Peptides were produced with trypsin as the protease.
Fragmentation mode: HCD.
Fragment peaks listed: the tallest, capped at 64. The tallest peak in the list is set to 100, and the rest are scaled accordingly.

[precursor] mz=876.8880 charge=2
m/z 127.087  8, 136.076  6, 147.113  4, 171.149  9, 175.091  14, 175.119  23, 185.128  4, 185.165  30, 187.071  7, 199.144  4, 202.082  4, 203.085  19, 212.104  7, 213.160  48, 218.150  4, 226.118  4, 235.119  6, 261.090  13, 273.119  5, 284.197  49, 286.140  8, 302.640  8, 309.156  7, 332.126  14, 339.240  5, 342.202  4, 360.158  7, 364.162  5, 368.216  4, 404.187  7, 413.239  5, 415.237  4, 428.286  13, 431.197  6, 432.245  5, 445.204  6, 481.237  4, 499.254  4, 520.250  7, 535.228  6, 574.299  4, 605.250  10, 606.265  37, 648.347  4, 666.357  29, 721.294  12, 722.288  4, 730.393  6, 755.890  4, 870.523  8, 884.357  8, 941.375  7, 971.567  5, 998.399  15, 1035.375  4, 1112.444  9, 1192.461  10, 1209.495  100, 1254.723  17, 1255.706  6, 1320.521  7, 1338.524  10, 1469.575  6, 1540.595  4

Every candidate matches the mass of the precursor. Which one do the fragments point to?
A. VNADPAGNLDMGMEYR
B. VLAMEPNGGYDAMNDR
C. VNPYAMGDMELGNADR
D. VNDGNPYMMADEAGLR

VLAMEPNGGYDAMNDR (B). b and y ions matched to peaks: 1 for A, 16 for B, 1 for C and 1 for D.

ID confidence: 99%
Identified fragments: 175.119 (y1 +R); 404.187 (y3 +ND); 535.228 (y4 +M); 606.265 (y5 +A); 721.294 (y6 +D); 884.357 (y7 +Y); 941.375 (y8 +G); 998.399 (y9 +G); 1112.444 (y10 +N); 1209.495 (y11 +P); 605.250 (y11++); 1338.524 (y12 +E); 1469.575 (y13 +M); 213.160 (b2 +VL); 284.197 (b3 +A); 415.237 (b4 +M); 273.119 (y2-NH3); 1192.461 (y11-NH3); 1320.521 (y12-H2O); 185.165 (a2); 175.091 (int. AM-CO); 185.128 (int. LA); 187.071 (int. DA); 203.085 (int. AM); 212.104 (int. PN); 261.090 (int. ME); 332.126 (int. AME); 136.076 (imm(Y))